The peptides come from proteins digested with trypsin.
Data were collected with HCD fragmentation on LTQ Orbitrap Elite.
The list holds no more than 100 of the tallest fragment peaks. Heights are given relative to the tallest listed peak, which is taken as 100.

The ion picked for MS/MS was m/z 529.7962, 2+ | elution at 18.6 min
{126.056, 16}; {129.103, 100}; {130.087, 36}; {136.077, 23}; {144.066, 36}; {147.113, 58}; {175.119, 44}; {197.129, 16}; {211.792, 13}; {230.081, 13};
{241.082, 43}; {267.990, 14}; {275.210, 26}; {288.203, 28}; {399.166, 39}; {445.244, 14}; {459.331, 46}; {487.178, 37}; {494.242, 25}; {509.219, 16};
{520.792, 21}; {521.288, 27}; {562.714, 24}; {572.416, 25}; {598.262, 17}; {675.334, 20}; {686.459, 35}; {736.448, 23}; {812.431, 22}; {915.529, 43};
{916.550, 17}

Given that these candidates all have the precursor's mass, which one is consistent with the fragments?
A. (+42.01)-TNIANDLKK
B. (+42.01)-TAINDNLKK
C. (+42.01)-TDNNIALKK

Answer: C
A count of matched b and y ions gives 4 for A, 4 for B and 8 for C.

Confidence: near certain, 99%
Matched peaks: 129.103 [y1-H2O] | 130.087 [y1-NH3] | 144.066 [b1] | 147.113 [y1] | 241.082 [b2-H2O] | 275.210 [y2] | 459.331 [y4] | 487.178 [b4] | 520.792 [p-H2O++] | 521.288 [p-NH3++] | 572.416 [y5] | 686.459 [y6] | 915.529 [y8]